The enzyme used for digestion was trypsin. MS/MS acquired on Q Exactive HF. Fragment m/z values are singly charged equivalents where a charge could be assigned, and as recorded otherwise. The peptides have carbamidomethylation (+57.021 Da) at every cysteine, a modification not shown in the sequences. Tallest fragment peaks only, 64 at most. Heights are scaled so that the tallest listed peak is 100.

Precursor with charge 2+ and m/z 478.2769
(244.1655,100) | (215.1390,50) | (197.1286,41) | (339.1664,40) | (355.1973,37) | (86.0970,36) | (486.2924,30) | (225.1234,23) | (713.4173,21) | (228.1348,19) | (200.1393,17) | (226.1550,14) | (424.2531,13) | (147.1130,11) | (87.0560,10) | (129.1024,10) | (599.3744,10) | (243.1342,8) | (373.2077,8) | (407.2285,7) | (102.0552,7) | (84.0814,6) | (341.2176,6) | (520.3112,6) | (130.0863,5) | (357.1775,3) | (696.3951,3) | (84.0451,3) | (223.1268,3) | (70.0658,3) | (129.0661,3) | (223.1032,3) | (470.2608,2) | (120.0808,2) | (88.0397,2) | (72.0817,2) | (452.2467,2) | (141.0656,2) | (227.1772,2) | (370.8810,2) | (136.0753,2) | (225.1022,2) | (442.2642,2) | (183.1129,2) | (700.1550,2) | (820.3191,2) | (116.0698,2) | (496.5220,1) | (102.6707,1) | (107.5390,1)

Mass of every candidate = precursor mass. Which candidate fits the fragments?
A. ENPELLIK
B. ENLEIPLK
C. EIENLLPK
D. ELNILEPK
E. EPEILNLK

D; ELNILEPK. Number of matched b and y ions: 1 for A, 3 for B, 4 for C, 9 for D and 2 for E.

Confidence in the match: confident, 99%
Peaks accounted for: immonium P 70.0658 | immonium E-H2O 84.0451 | immonium K-NH3 84.0814 | immonium L/I 86.0970 | immonium N 87.0560 | a1 102.0552 | y1-H2O 129.1024 | y1-NH3 130.0863 | y1 147.1130 | LN-CO internal 200.1393 | a2 215.1390 | b2-H2O 225.1234 | y2-H2O 226.1550 | IL internal 227.1772 | LN internal 228.1348 | b2 243.1342 | y2 244.1655 | b3-H2O 339.1664 | LNI internal 341.2176 | y3-H2O 355.1973 | b3 357.1775 | y3 373.2077 | a4 442.2642 | b4-H2O 452.2467 | b4 470.2608 | y4 486.2924 | y5 599.3744 | y6-NH3 696.3951 | y6 713.4173